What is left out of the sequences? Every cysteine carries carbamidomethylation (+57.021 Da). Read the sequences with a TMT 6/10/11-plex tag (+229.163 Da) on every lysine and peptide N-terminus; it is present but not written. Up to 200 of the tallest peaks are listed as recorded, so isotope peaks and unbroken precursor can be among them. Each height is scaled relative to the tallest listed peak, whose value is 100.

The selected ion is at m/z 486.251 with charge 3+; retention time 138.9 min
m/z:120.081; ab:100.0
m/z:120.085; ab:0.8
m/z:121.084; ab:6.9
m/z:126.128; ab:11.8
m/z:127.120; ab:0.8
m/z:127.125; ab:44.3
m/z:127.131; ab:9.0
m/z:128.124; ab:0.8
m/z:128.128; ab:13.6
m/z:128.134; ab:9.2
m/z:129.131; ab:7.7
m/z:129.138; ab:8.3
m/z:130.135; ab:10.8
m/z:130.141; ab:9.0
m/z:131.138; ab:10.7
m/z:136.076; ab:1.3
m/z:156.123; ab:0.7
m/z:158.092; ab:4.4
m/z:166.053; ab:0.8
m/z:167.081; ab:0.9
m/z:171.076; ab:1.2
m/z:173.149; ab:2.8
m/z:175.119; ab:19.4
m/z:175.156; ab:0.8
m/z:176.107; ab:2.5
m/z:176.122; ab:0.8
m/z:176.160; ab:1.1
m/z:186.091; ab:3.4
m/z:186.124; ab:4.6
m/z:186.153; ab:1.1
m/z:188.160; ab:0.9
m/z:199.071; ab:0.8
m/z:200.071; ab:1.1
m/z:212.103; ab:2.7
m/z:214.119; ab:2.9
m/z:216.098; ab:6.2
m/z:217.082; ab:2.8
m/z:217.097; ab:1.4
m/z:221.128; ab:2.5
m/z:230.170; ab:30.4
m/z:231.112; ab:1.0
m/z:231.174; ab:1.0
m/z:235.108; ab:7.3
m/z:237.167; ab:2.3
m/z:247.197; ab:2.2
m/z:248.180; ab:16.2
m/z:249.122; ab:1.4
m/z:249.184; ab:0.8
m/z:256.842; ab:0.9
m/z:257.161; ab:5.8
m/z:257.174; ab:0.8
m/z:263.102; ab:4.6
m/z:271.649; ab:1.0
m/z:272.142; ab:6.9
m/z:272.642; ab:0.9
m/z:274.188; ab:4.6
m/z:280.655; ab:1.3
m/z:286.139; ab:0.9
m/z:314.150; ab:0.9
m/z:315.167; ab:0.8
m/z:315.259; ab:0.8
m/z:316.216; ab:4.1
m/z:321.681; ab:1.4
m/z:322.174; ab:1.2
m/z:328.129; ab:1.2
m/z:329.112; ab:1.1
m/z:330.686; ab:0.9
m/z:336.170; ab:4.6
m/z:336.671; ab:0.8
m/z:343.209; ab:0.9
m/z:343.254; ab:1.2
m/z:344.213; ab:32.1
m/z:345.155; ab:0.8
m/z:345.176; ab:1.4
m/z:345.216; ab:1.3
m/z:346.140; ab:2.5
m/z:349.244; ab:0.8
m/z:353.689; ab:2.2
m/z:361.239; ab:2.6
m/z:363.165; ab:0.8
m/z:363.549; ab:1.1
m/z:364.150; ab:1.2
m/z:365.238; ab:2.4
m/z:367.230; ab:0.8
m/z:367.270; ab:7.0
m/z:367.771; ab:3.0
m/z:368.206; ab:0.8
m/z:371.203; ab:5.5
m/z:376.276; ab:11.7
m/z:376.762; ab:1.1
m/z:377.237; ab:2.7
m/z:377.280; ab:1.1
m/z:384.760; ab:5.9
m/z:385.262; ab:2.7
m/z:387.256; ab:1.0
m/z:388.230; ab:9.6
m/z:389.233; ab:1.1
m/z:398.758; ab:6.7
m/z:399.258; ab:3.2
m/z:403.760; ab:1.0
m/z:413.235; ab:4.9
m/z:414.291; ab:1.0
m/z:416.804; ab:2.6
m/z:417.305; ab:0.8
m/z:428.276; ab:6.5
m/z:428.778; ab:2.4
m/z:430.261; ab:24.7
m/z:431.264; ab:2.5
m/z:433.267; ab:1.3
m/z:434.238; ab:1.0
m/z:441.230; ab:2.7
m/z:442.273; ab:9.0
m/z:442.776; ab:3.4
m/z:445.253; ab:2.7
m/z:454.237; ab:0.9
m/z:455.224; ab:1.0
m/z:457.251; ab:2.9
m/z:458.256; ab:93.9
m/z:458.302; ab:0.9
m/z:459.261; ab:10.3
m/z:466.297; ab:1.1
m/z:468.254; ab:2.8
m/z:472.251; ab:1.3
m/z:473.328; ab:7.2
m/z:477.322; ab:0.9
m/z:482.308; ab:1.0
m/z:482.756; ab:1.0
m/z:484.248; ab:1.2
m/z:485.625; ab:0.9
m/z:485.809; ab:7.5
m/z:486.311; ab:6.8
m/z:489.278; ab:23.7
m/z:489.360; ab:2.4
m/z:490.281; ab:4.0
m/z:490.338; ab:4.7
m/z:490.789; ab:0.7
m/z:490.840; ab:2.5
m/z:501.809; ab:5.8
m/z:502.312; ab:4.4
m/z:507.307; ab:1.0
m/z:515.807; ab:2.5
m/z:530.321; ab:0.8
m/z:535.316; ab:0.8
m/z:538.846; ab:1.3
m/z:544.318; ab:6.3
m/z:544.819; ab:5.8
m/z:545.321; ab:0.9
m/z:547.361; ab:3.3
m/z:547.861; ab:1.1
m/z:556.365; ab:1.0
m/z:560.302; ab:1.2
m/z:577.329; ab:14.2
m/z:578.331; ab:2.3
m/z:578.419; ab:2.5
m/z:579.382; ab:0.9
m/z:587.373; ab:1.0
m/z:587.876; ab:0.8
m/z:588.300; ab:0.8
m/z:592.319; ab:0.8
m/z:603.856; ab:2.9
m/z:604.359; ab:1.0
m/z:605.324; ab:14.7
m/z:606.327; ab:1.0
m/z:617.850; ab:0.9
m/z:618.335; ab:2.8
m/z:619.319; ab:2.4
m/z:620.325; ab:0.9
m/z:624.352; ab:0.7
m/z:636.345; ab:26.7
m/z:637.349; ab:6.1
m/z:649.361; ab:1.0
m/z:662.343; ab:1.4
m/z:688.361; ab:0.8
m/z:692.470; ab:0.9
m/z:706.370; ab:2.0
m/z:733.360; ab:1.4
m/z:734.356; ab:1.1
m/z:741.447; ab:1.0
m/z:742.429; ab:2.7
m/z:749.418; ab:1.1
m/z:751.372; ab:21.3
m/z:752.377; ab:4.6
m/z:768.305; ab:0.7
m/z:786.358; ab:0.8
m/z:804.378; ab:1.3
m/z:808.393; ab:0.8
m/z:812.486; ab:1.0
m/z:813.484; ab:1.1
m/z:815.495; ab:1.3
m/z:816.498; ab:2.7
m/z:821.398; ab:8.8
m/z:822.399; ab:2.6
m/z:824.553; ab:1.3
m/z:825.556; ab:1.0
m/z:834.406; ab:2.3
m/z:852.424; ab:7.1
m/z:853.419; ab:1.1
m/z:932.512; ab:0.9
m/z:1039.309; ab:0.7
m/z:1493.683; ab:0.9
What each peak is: 175.119 is y1 +R; 274.188 is y2 +V; 388.230 is y3 +N; 489.278 is y4 +T; 636.345 is y5 +F; 751.372 is y6 +D; 852.424 is y7 +T; 344.213 is b1 +N; 458.256 is b2 +N; 605.324 is b3 +F; 706.370 is b4 +T; 821.398 is b5 +D; 158.092 is y1-NH3; 257.161 is y2-NH3; 371.203 is y3-NH3; 472.251 is y4-NH3; 618.335 is y5-H2O; 619.319 is y5-NH3; 733.360 is y6-H2O; 834.406 is y7-H2O; 441.230 is b2-NH3; 588.300 is b3-NH3; 688.361 is b4-H2O; 804.378 is b5-NH3; 316.216 is a1; 430.261 is a2; 577.329 is a3; 186.124 is internal NV-CO; 199.071 is internal TD-H2O; 214.119 is internal NV; 216.098 is internal TN; 217.082 is internal TD; 221.128 is internal FT-CO; 231.112 is internal FT-H2O; 235.108 is internal DF-CO; 249.122 is internal FT; 263.102 is internal DF; 315.167 is internal TNV; 345.155 is internal NFT-H2O; 346.140 is internal FTD-H2O; 363.165 is internal NFT; 364.150 is internal FTD; 120.081 is F immonium; 230.170 is whole tag; 126.128 is reporter ion; 127.120 is reporter ion; 127.125 is reporter ion; 127.131 is reporter ion; 128.124 is reporter ion; 128.128 is reporter ion; 128.134 is reporter ion; 129.131 is reporter ion; 129.138 is reporter ion; 130.135 is reporter ion; 130.141 is reporter ion; 131.138 is reporter ion; 121.084 is F immonium+i; 176.122 is y1+i; 231.174 is whole tag+i; 345.216 is b1+i; 389.233 is y3+i; 431.264 is a2+i; 459.261 is b2+i; 490.281 is y4+i; 578.331 is a3+i; 606.327 is b3+i; 620.325 is y5-NH3+i; 637.349 is y5+i; 752.377 is y6+i; 822.399 is b5+i
Ranked matches: {"NNFTDFTNVR": 0.99}
Modified residues: only the fixed ones
Elemental formula: C61[13C]4H98N17[15N]O20
Theoretical neutral mass: 1455.7309 Da
Explained intensity: 71%
Bonds covered: 9 of 9
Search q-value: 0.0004

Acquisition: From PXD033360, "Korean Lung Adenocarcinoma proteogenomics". organism=Homo sapiens. Sample details: material: lung tissue; clinical group: never-smoker lung adenocarcinoma without EGFR or ALK alteration; extract: tryptic peptides, high-pH reversed-phase fraction, global proteome; fraction: 18. Cleaved with trypsin. Instrument: Q Exactive (fragmentation by HCD).